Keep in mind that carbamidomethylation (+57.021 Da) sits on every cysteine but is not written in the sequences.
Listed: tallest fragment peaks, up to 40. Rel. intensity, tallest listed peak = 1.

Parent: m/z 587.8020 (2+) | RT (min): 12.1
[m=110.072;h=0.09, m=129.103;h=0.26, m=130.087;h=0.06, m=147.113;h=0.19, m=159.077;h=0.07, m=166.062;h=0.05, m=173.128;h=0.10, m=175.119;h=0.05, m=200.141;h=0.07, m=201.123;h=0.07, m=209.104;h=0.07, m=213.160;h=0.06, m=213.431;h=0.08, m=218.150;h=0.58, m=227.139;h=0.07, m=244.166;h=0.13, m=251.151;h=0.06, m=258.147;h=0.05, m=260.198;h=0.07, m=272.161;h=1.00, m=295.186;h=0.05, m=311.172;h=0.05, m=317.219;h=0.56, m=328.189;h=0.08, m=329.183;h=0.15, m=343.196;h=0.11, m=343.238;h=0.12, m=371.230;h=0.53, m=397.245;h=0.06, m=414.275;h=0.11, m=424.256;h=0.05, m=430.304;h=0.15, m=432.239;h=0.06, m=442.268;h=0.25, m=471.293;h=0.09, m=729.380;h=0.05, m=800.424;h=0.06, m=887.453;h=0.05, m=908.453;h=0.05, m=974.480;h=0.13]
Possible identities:
- VTSSAEEPNLK | 90%
Modifications: none
Chemical formula: C49H83N13O20
Monoisotopic mass: 1173.5877 Da
Mass error: +1.5 ppm
Intensity explained: 19%
Ion assignments: 129.103 (y1-H2O); 130.087 (y1-NH3); 147.113 (y1); 173.128 (a2); 201.123 (b2); 260.198 (y2); 471.293 (y4); 729.380 (y6); 800.424 (y7); 887.453 (y8); 974.480 (y9)

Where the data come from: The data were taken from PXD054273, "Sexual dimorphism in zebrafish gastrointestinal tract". The sample was obtained from Danio rerio. The proteins were cleaved with trypsin. Instrument and fragmentation method: Q Exactive HF, HCD.